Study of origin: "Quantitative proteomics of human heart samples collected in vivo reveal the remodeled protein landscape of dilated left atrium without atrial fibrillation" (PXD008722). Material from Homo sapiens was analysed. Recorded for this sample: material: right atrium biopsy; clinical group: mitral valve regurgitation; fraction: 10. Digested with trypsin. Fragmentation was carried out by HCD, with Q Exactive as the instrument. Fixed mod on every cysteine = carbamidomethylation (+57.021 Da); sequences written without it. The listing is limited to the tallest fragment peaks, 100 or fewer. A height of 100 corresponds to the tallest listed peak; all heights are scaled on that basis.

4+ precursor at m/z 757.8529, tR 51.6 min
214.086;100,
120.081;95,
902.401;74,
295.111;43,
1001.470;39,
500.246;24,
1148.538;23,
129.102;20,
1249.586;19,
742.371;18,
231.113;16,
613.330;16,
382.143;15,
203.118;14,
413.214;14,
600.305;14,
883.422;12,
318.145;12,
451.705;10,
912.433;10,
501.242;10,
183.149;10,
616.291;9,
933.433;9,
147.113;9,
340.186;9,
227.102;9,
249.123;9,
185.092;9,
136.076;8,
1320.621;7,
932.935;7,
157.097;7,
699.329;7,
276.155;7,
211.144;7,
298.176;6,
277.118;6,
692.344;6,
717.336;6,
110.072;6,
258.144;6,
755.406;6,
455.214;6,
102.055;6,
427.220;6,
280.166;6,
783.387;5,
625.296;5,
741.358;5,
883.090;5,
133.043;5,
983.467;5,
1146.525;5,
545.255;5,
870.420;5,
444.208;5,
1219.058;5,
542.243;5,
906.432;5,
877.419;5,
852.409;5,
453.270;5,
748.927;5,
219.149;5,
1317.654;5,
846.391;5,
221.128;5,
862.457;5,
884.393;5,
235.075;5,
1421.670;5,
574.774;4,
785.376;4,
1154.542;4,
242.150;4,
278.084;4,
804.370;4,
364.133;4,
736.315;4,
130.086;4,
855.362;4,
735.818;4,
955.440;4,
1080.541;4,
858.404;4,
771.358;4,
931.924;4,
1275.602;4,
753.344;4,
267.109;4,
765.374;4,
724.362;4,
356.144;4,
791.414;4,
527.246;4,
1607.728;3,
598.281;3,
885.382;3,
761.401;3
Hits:
- FM[+15.9949]SPLEDQTVKEGETATFVCELSHEK | 99%
Modifications: oxidation on M2
Chemical formula: C130H202N32O47S2
Theoretical neutral mass: 3027.3842 Da
Bond coverage: 19 of 25
Protein's organism: Homo sapiens
Observed mass: 3027.382 Da
Order not fixed by the main ion series: F1-M2, D7-V10, K11-E12, G13-E14
Fragment assignments: 102.06 imm E | 110.07 imm H | 120.08 imm F | 129.10 y(1)-H2O | 130.09 y(1)-NH3 | 133.04 imm C(cam) | 147.11 y(1) | 157.10 internal SP-CO | 183.15 internal PL-CO | 185.09 internal SP | 211.14 internal PL | 221.13 internal TF-CO | 231.11 b(2)-CH4SO | 235.08 internal M[+15.9949]S | 249.12 internal TF | 258.14 y(2)-H2O | 267.11 internal HE | 276.16 y(2) | 280.17 internal SPL-H2O | 295.11 b(2) | 298.18 internal SPL | 318.15 b(3)-CH4SO | 340.19 internal PLE | 364.13 b(3)-H2O | 382.14 b(3) | 413.21 y(3) | 427.22 internal SPLE | 444.21 internal DQTV | 451.71 y(7)^2 | 455.21 internal PLED | 500.25 y(4) | 501.24 y(8)^2 | 574.77 y(9)^2 | 613.33 y(5) | 616.29 y(10)-H2O^2 | 625.30 y(10)^2 | 724.36 y(6)-H2O | 742.37 y(6) | 753.34 precursor-H2O^4 | 804.37 b(14)^2 | 883.09 y(23)^3 | 883.42 y(23)^3 iso1 | 884.39 y(7)-H2O | 885.38 y(7)-NH3 | 902.40 y(7) | 931.92 b(17)-H2O^2 | 932.94 y(16)^2 | 933.43 y(16)^2 iso1 | 983.47 y(8)-H2O | 1001.47 y(8) | 1148.54 y(9) | 1154.54 y(20)^2 | 1219.06 y(21)^2 | 1249.59 y(10) | 1275.60 y(22)^2 | 1320.62 y(11) | 1421.67 b(12) | 1607.73 b(14)